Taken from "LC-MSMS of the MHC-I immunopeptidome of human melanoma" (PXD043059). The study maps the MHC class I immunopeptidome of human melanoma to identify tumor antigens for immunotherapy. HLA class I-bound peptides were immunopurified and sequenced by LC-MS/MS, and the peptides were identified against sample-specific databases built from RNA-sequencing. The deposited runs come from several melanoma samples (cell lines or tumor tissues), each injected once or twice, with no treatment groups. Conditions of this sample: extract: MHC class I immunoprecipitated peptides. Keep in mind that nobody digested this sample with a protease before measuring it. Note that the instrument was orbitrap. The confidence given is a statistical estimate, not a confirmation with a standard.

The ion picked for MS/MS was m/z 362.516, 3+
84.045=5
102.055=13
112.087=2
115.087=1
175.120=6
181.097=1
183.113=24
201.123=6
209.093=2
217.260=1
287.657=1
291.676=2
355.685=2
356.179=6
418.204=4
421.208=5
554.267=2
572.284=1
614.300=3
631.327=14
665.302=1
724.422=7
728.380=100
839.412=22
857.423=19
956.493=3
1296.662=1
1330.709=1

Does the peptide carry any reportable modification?
None.

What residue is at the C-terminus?
Arginine, i.e. R.

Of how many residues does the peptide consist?
10 residues in total.

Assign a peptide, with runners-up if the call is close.
- EVEPGRGGER (99%)

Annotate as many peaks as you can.
84.045 is E-H2O immonium; 102.055 is a1; 112.087 is R-NH3 immonium; 175.120 is y1; 181.097 is y3 2+; 201.123 is a2; 287.657 is y5 2+; 355.685 is y7-H2O 2+; 356.179 is y7-NH3 2+; 418.204 is y4; 554.267 is internal PGRGGE; 614.300 is y6-NH3; 631.327 is y6; 728.380 is y7; 839.412 is y8-H2O; 857.423 is y8; 956.493 is y9

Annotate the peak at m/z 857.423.
The signal at m/z 857.423 is annotated y8: the last 8 residues (EPGRGGER), charge 1+.

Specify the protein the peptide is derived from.
Adenylate cyclase type 6 (ADCY6, O43306), residues 529 to 538.